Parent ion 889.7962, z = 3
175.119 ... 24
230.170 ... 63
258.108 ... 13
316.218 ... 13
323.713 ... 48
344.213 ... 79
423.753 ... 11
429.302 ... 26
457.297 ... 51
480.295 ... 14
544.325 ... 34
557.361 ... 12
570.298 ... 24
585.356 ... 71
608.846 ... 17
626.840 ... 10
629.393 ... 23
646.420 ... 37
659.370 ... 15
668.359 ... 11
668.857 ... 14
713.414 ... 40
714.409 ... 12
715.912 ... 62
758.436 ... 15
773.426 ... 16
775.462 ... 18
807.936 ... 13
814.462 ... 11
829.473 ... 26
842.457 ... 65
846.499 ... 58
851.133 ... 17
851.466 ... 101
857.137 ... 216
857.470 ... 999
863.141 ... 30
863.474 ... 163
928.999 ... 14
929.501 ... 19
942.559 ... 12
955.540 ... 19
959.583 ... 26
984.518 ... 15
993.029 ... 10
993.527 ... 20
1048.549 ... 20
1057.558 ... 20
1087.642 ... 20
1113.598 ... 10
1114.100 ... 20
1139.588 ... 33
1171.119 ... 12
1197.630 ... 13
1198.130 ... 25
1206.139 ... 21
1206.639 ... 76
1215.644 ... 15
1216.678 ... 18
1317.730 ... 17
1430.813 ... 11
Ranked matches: {"[TMT6plex]-NLQQEIS[Phospho]DLTEQIAEGGK[TMT6plex]R": "99%"}
Elemental formula: C104[13C]8H190N29[15N]2O41P | Calculated mass: 2666.3682 Da | Mass error: -0.5 ppm | Share of listed intensity explained: 46% | Cleavages seen: 16 of 18
Peak labels: 857.137 [precursor-H3PO4(3+)]; 344.213 [b(1)]; 585.356 [b(3)]; 842.457 [b(5)]; 230.170 [intact tag]; 715.912 [y(11)(2+)]; 846.499 [y(6)]; 457.297 [b(2)]; 323.713 [y(4)(2+)]; 713.414 [b(4)]; 646.420 [y(4)]; 544.325 [y(8)(2+)]; 1139.588 [b(8)-H3PO4]; 829.473 [y(6)-NH3]; 429.302 [a(2)]; 959.583 [y(7)]; 175.119 [y(1)]; 629.393 [y(4)-NH3]; 1087.642 [y(8)]; 993.527 [y(16)-H3PO4(2+) isotope]; 1114.100 [y(18)-H3PO4(2+) isotope]; 955.540 [b(6)]; 929.501 [y(15)-H3PO4(2+) isotope]; 775.462 [y(5)]; 1216.678 [y(9)]; 1317.730 [y(10)]; 608.846 [y(9)(2+)]; 773.426 [y(12)(2+)]; 758.436 [y(5)-NH3]; 659.370 [y(10)(2+)]; 928.999 [y(15)-H3PO4(2+)]; 480.295 [y(7)(2+)]; 258.108 [internal-QE]; 316.218 [a(1)]; 807.936 [y(13)-H3PO4(2+)]; 557.361 [a(3)]; 942.559 [y(7)-NH3]; 423.753 [y(6)(2+)]; 1430.813 [y(11)]; 814.462 [a(5)]; 993.029 [y(16)-H3PO4(2+)]; 1113.598 [y(18)-H3PO4(2+)]

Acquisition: Derived from Mus musculus. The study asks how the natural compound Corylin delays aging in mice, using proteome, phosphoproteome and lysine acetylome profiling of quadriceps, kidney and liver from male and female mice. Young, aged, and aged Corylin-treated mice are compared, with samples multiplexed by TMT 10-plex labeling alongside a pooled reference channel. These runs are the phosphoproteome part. Sample details: strain: C57BL/6J; material: quadriceps muscle; extract: TiO2 phosphopeptide enrichment (acetyl-lysine flow-through); sex: female; mixed groups: young, aged, aged + Corylin, pooled reference. The peptides result from digestion with trypsin. Instrument used: Orbitrap Fusion Lumos.